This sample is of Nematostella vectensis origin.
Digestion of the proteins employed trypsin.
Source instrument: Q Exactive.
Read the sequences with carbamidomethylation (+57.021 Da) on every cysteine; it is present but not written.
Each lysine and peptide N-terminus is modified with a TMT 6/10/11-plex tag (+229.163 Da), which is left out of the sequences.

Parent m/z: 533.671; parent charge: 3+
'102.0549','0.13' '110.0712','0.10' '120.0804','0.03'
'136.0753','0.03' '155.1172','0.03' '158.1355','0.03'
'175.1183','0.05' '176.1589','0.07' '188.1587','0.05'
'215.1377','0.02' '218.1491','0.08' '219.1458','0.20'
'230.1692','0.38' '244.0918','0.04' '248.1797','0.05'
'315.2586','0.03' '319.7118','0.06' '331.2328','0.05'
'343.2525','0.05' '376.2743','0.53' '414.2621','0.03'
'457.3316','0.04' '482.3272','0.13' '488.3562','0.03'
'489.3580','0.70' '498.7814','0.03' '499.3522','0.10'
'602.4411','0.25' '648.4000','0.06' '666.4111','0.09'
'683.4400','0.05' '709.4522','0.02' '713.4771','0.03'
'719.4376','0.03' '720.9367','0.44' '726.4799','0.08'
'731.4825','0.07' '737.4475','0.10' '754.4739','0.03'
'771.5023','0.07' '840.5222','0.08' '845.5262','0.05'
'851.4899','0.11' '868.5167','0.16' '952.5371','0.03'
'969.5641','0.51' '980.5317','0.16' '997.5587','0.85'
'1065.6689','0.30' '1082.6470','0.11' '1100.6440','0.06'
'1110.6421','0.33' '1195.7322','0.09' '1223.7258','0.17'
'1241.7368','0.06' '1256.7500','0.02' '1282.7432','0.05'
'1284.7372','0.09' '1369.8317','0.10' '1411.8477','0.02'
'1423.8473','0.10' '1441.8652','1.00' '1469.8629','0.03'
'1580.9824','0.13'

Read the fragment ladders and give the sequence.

Neutral precursor mass: 1597.991 Da, from m/z 533.671 at charge 3+.

y ions read from the C-terminal end; the starting point is water plus a proton (19.018):
y1 376.2743: +357.2565 = K(+229.16)
y2 489.3580: +113.0837 = L/I
y3 602.4411: +113.0831 = L/I
y4 731.4825: +129.0414 = E
y5 845.5262: +114.0437 = N
y? 1100.6440: +255.1178 = an unresolved gap
y? 1256.7500: +156.1060 = R
Last y -> MH+ (whole peptide): 342.25 = L/I with the terminal +229.16

In the b series, reading runs from the N-terminus and begins at a proton (1.007):
b1 343.2525: +342.2452 = L/I with the terminal +229.16
b2 499.3522: +156.0997 = R
b4 683.4400: +184.0878 = tentatively P + S, order unknown
b5 754.4739: +71.0339 = A
b6 868.5167: +114.0428 = N
b7 997.5587: +129.0420 = E
b8 1110.6421: +113.0834 = L/I
b9 1223.7258: +113.0837 = L/I
From the last b ion to the whole peptide (MH+ - H2O): 357.26 = K(+229.16)

Combined: LR<gap 184.0878>ANELLK. These steps give only the mass of each gap. L stands for leucine or isoleucine, which have the same mass.

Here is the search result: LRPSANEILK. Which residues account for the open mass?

PS accounts for the 184.0878 gap (calc. 184.085).
The whole peptide comes to 1597.992 Da, against 1597.991 measured.

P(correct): 99%
Ion assignments:
b7 997.5587
y2 489.3580
y1 376.2743
a7 969.5641
tag ion 230.1692
b8 1110.6421
y3 602.4411
b9 1223.7258
b7-NH3 980.5317
b6 868.5167
b2-NH3 482.3272
immonium E 102.0549
b6-NH3 851.4899
a8 1082.6470
b2 499.3522
b5-NH3 737.4475
a9 1195.7322
b4-NH3 666.4111
a6 840.5222
a5 726.4799
y4 731.4825
y8 1100.6440
b4 683.4400
b1 343.2525
y5 845.5262
internal NE 244.0918
b5 754.4739
y5-H2O 2+ 414.2621
y4-H2O 713.4771
a1 315.2586
y9 1256.7500